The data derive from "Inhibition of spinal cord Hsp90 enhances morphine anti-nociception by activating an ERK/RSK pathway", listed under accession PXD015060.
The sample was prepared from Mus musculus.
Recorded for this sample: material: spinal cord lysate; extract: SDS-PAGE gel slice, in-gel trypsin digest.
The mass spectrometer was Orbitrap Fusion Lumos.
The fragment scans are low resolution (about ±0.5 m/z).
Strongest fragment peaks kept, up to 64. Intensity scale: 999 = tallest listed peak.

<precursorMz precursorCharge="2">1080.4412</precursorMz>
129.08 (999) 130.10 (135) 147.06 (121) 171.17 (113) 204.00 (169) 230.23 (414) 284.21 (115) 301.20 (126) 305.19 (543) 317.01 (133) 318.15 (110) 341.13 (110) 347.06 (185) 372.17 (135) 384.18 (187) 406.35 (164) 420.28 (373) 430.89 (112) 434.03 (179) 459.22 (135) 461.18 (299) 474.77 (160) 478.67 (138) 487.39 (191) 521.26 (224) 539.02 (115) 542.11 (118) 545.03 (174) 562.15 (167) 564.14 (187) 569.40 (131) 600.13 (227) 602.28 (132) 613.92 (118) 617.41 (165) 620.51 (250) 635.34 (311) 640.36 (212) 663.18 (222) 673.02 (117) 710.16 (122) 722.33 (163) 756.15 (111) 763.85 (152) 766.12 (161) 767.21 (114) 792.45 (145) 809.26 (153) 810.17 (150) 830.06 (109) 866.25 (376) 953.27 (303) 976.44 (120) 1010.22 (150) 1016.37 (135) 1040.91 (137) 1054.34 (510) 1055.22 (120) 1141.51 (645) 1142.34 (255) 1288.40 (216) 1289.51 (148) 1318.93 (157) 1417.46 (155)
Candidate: TKSCS(+79.97)GVEFSTSGSSNTDTGK
Confidence in the match: 0.55
Next best: TKS(+79.97)CSGVEFSTSGSSNTDTGK 0.30; TKSCSGVEFS(+79.97)TSGSSNTDTGK 0.10
Positional isomers that this scan does not fully resolve.
From protein: Non-selective voltage-gated ion channel VDAC2 (Vdac2, Q60930)
Neutral mass: 2158.868 Da
What each peak is for the first candidate: y1-H2O+ = 129.08; y1+ = 147.06; y2+ = 204.00; b2+ = 230.23; y3+ = 305.19; b3+ = 317.01; y4+ or b4+ = 420.28; y5+ = 521.26; y6+ = 635.34; y7+ = 722.33; y8+ = 809.26; y9+ = 866.25; y10+ = 953.27; y11+ = 1054.34; y11+ isotope = 1055.22; y12+ = 1141.51; y12+ isotope = 1142.34; y13+ = 1288.40; y13+ isotope = 1289.51; y14+ = 1417.46